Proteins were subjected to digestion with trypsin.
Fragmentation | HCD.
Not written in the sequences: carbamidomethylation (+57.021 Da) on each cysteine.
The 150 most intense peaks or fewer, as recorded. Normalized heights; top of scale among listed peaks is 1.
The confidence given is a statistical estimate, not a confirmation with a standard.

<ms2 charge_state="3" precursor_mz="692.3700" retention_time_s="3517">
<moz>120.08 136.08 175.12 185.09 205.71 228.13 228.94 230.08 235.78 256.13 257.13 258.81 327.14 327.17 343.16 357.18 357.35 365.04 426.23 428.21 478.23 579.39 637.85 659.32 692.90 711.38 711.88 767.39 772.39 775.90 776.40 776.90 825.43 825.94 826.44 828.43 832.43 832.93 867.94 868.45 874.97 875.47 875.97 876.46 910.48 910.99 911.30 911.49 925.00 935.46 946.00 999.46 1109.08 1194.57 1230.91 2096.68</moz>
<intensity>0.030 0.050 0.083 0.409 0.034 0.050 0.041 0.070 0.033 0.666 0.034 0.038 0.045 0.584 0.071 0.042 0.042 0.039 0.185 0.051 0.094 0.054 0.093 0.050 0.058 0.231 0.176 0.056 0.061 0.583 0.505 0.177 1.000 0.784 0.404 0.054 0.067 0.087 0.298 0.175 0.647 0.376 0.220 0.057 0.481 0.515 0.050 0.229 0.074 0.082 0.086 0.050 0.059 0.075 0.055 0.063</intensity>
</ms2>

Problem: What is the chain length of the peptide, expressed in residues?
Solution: A total of 19 residues.

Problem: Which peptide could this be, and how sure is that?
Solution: [Acetyl]-AAAAVVEFQRAQSLLSTDR
Confidence: confident, 99%

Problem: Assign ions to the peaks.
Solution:
120.08	F immonium
175.12	y1
185.09	b2
228.13	a3
256.13	b3
257.13	b3 13C
327.17	b4
426.23	b5
478.23	y4
637.85	y11(2+)
711.38	y12(2+)
711.88	y12(2+) 13C
767.39	y13-17(2+)
775.90	y13(2+)
776.40	y13(2+) 13C
776.90	y13(2+) 13C2
825.43	y14(2+)
825.94	y14(2+) 13C
826.44	y14(2+) 13C2
874.97	y15(2+)
875.47	y15(2+) 13C
875.97	y15(2+) 13C2
910.48	y16(2+)
910.99	y16(2+) 13C
911.49	y16(2+) 13C2
946.00	y17(2+)

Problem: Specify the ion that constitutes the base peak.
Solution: That peak, m/z 825.43, is y14(2+): the last 14 residues (VEFQRAQSLLSTDR), charge 2+.